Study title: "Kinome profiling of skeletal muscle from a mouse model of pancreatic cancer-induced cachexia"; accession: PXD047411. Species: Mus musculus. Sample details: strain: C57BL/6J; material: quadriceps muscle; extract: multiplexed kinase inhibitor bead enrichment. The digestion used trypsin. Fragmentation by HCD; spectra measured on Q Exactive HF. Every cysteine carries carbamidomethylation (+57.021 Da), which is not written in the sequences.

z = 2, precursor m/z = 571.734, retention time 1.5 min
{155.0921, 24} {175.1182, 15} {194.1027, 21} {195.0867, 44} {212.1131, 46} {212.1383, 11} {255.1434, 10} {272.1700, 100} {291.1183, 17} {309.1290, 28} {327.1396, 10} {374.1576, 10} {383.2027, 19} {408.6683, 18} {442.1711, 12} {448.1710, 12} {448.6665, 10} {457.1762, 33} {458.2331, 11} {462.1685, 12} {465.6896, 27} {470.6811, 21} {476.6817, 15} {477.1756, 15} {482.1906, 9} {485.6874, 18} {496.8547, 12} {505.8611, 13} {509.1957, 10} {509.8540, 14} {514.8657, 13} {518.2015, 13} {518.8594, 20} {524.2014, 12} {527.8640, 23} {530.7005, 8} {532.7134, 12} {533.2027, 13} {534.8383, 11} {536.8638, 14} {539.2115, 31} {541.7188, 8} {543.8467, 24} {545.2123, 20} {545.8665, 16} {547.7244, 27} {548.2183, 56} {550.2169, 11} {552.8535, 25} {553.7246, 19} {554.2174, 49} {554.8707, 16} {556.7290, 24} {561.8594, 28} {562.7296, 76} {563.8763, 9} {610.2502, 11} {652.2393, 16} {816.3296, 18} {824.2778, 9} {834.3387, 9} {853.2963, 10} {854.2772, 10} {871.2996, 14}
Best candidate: HGNSHQGEPR and an aluminium ion in place of three protons (+23.958 Da), position not fixed by the fragments
Reliability: probable
Lower-ranked matches: none
From protein: Keratin, type I cytoskeletal 10 (KRT10, P13645)
Position in protein: 185-194
Measured neutral mass: 1141.453 Da
Fragment matches:
{155.0921, 24} [?] {175.1182, 15} [y1] {194.1027, 21} [?] {195.0867, 44} [b2] {212.1131, 46} [?] {212.1383, 11} [?] {255.1434, 10} [y2-NH3] {272.1700, 100} [y2] {291.1183, 17} [b3-H2O] {309.1290, 28} [b3] {327.1396, 10} [?] {374.1576, 10} [y6²⁺] {383.2027, 19} [?] {408.6683, 18} [y7-H2O²⁺] {442.1711, 12} [?] {448.1710, 12} [?] {448.6665, 10} [?] {457.1762, 33} [?] {458.2331, 11} [?] {462.1685, 12} [?] {465.6896, 27} [y8-H2O²⁺] {470.6811, 21} [?] {476.6817, 15} [?] {477.1756, 15} [?] {482.1906, 9} [y4] {485.6874, 18} [?] {496.8547, 12} [?] {505.8611, 13} [?] {509.1957, 10} [?] {509.8540, 14} [?] {514.8657, 13} [?] {518.2015, 13} [?] {518.8594, 20} [?] {524.2014, 12} [?] {527.8640, 23} [?] {530.7005, 8} [?] {532.7134, 12} [?] {533.2027, 13} [?] {534.8383, 11} [?] {536.8638, 14} [?] {539.2115, 31} [?] {541.7188, 8} [?] {543.8467, 24} [?] {545.2123, 20} [?] {545.8665, 16} [?] {547.7244, 27} [?] {548.2183, 56} [?] {550.2169, 11} [?] {552.8535, 25} [?] {553.7246, 19} [?] {554.2174, 49} [?] {554.8707, 16} [?] {556.7290, 24} [?] {561.8594, 28} [?] {562.7296, 76} [precursor-H2O²⁺] {563.8763, 9} [?] {610.2502, 11} [y5] {652.2393, 16} [?] {816.3296, 18} [y7-H2O] {824.2778, 9} [?] {834.3387, 9} [y7] {853.2963, 10} [?] {854.2772, 10} [b8-NH3] {871.2996, 14} [b8]